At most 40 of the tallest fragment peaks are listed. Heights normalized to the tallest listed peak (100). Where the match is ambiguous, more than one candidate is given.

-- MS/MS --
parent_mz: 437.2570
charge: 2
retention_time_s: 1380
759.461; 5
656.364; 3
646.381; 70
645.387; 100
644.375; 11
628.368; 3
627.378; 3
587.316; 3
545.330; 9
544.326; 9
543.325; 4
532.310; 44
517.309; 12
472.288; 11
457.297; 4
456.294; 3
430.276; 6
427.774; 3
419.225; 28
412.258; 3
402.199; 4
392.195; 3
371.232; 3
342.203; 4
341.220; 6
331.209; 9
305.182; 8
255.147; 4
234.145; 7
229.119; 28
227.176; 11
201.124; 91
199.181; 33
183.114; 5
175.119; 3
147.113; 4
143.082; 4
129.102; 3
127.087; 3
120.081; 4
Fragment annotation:
147.113,y1 +K
234.145,y2 +S
305.182,y3 +A
419.225,y4 +N
532.310,y5 +I
645.387,y6 +L
229.119,b2 +DL
342.203,b3 +L
129.102,y1-18
402.199,y4-17
627.378,y6-18
628.368,y6-17
371.232,y7-17^2
201.124,a2
199.181,int. LL-28
227.176,int. LL
341.220,int. LIN
412.258,int. LINA
Ranking:
  DLLINASK, probability 0.99
Monoisotopic mass: 872.4967 Da | Error: +3.1 ppm | Source protein: Xylose isomerase domain-containing protein TIM barrel (Celly_1666, F0RAT4) | Residues the ladder does not order: D1-L2

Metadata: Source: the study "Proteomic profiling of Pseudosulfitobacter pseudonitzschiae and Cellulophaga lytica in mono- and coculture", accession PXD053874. Organisms in this study: Cellulophaga lytica and Pseudosulfitobacter pseudonitzschiae. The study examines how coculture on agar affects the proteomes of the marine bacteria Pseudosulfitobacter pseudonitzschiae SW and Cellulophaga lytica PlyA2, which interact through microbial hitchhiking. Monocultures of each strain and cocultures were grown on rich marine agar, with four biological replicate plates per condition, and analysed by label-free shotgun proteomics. The sample: material: cells from agar colonies; medium: RMAR agar (1.2% agar). Digested with trypsin. The peptide ions were fragmented by HCD; the mass spectrometer was Orbitrap Exploris 480.